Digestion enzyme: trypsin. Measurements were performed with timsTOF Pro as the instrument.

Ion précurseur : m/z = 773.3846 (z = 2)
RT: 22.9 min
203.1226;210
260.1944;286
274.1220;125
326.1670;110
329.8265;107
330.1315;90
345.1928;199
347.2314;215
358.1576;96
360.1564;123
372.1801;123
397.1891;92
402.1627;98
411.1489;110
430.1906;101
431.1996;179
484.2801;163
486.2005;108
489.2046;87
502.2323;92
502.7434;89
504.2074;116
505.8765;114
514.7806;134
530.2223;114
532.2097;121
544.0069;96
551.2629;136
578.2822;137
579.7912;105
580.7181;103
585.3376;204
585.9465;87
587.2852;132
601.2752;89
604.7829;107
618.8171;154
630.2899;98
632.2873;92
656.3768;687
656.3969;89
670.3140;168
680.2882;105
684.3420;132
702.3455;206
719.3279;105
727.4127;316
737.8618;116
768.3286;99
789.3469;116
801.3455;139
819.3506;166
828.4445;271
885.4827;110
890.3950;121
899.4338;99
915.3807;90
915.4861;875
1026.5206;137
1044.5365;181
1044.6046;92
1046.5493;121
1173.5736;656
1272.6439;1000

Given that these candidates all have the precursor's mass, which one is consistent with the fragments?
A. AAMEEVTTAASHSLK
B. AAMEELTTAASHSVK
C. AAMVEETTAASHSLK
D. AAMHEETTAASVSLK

AAMVEETTAASHSLK, candidate C. Matched b and y ions by option: 9 for A, 5 for B, 12 for C and 6 for D.

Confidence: almost certain, 99%
Explained peaks: y(12)+ at 1272.6439; y(9)+ at 915.4861; y(11)+ at 1173.5736; y(2)+ at 260.1944; y(3)+ at 347.2314; y(13)++ at 702.3455; y(10)+ at 1044.5365; y(4)+ at 484.2801; y(11)-H2O++ at 578.2822; y(10)-H2O+ at 1026.5206; y(11)++ at 587.2852; b(3)+ at 274.1220; int. MVE at 360.1564; y(14)++ at 737.8618; int. VEE at 358.1576; b(5)+ at 502.2323; int. MVEE at 489.2046